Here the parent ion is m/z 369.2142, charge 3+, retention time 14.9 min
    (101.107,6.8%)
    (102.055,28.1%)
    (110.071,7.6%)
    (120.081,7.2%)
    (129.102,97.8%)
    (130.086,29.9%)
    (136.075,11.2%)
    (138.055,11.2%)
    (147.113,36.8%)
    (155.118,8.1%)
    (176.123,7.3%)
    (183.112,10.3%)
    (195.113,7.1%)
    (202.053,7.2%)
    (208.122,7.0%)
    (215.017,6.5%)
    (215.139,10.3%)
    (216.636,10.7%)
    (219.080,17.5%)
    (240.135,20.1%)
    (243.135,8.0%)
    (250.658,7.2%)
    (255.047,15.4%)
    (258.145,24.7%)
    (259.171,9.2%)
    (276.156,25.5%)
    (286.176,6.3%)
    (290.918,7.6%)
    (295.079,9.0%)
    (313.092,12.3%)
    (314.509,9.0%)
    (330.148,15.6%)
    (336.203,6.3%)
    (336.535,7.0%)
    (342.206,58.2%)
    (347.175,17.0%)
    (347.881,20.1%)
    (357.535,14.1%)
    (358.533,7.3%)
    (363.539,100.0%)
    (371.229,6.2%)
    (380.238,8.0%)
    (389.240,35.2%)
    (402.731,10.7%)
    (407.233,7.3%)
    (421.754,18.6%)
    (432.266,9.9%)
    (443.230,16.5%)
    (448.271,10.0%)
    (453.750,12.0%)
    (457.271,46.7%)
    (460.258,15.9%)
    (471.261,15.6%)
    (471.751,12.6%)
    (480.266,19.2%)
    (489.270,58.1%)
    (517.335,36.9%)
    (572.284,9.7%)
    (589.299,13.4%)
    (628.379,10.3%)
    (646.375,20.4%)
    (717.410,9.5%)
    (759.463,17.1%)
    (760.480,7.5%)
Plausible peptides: {"KAM(+15.99)IEKLEK": 0.99}
Elemental formula: C48H88N12O15S
Calculated monoisotopic mass: 1104.6213 Da
Precursor error: -0.5 ppm
Bond coverage: 8 of 8
Taxon: Homo sapiens
Stretches of unproven order: none
Identified fragments: 363.539 = prec-NH3^3; 129.102 = y1-H2O; 489.270 = y8^2; 457.271 = y8-CH4SO^2; 517.335 = y4; 147.113 = y1; 389.240 = y3; 130.086 = y1-NH3; 102.055 = immonium E; 276.156 = y2; 258.145 = y2-H2O; 646.375 = y5; 347.881 = prec-CH4SO^3; 480.266 = b8^2; 421.754 = y7-CH4SO^2; 219.080 = int AM(+15.99); 759.463 = y6; 347.175 = b3; 443.230 = b4-NH3; 460.258 = b4; 471.261 = b8-H2O^2; 330.148 = b3-NH3; 589.299 = b5; 471.751 = b8-NH3^2; 453.750 = y7^2; 215.139 = int IE-CO; 183.112 = b2-NH3; 432.266 = a4; 259.171 = y4^2; 380.238 = y6^2; 243.135 = int IE; 407.233 = b7-NH3^2; 250.658 = y4-NH3^2; 101.107 = a1; 371.229 = y3-H2O

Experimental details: Sample: Homo sapiens. The proteins were cleaved with trypsin. The peptide ions were fragmented by HCD.